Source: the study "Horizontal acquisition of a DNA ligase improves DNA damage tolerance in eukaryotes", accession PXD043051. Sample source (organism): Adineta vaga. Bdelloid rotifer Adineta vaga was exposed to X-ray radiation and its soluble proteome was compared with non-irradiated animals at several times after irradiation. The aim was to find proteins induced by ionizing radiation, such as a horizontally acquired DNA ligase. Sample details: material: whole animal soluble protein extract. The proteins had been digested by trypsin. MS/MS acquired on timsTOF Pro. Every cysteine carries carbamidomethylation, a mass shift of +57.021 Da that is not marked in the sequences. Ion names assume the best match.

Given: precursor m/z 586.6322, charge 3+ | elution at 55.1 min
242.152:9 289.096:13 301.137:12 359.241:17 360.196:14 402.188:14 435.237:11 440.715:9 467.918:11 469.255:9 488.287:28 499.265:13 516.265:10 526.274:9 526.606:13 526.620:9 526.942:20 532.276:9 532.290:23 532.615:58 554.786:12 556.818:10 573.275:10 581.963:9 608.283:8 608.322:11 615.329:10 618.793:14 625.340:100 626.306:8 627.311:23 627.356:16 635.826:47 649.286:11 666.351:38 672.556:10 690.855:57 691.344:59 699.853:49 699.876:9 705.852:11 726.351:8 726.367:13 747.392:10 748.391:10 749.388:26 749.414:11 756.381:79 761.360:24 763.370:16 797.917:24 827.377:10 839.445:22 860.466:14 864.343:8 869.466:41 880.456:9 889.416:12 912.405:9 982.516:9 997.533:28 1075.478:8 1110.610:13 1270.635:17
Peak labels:
359.241  y3
488.287  y4
625.340  y5
756.381  y6
869.466  y7
435.237  y7++
997.533  y8
499.265  y8++
1110.610  y9
1270.635  y10
635.826  y10++
699.853  y11++
749.388  y12++
797.917  y13++
532.276  y13+++
360.196  b3
761.360  b6
889.416  b7
608.322  y5-NH3
627.311  y10-NH3++
690.855  y11-H2O++
691.344  y11-NH3++
242.152  int. IQ
289.096  int. QC
Best hit: YPVQCIQLMHEIAR (99%)
Monoisotopic mass: 1756.8753 Da
Cleavages seen: 11 of 13
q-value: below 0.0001
Order not fixed by the main ion series: I12-R14